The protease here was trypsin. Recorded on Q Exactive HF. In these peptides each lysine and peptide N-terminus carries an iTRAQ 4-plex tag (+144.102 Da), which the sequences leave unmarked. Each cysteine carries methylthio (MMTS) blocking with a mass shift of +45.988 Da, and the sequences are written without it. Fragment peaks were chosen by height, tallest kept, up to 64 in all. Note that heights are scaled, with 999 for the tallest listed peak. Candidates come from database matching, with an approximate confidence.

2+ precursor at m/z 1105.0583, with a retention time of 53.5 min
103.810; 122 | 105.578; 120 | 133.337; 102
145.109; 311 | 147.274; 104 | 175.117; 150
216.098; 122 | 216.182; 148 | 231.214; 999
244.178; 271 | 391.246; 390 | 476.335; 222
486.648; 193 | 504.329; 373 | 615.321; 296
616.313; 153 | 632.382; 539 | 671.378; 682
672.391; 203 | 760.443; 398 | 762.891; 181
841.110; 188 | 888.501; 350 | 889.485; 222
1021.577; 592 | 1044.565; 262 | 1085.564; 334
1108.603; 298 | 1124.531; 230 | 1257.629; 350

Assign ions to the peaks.
175.117 (y1), 671.378 (y6), 1085.564 (y10), 244.178 (b1), 391.246 (b2), 504.329 (b3), 632.382 (b4), 760.443 (b5), 888.501 (b6), 1124.531 (b8), 1021.577 (y10-CH4SO), 1108.603 (y11-CH4SO), 216.182 (a1), 476.335 (a3), 216.098 (QS internal), 145.109 (cleaved tag)

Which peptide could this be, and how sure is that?
VFLQQQCSPVAM(ox)PQSLAR - 0.99

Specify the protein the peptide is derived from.
Low-molecular-weight glutenin subunit (GluB3-3, D5FPE1, Triticum turgidum), residues 237 to 254; the same sequence is also encoded elsewhere (other genes: 55).

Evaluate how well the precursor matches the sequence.
A theoretical m/z of 1105.0560 puts the error at +2.0 ppm.